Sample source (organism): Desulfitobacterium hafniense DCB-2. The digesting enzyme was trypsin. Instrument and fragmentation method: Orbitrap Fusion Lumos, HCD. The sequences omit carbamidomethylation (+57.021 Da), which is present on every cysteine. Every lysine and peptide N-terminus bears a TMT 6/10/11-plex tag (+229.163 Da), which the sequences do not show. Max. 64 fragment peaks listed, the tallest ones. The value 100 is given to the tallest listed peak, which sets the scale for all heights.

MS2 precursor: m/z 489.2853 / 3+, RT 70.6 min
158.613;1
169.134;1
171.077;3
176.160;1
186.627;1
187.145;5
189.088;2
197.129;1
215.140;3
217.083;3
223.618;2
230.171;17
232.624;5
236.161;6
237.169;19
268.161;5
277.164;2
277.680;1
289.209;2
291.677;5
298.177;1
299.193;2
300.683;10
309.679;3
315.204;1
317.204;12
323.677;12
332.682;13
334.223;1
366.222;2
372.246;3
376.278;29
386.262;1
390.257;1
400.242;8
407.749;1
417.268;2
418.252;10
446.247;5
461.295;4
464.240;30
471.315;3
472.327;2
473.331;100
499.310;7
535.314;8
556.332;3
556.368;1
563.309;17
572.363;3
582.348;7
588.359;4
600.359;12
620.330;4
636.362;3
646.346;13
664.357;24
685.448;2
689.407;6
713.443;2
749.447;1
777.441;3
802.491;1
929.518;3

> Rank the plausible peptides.
1) SM(ox)VTITDPK: 0.99

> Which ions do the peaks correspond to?
187.145 (internal TI-28), 189.088 (internal TD-28), 197.129 (internal TI-18), 215.140 (internal TI), 217.083 (internal TD), 230.171 (intact tag), 237.169 (y2(2+)), 289.209 (a1), 317.204 (b1), 376.278 (y1), 400.242 (b2-64), 464.240 (b2), 473.331 (y2), 499.310 (b3-64), 535.314 (a3), 563.309 (b3), 588.359 (y3), 600.359 (b4-64), 636.362 (a4), 646.346 (b4-18), 664.357 (b4), 689.407 (y4), 713.443 (b5-64), 749.447 (a5), 777.441 (b5), 802.491 (y5), 929.518 (b7-64)

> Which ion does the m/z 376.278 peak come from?
The peak at m/z 376.278 belongs to y1, i.e. the last residue (K), charge 1+.

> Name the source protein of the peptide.
Small ribosomal subunit protein uS11 (rpsK, B8G1Z2), residues 30 to 38.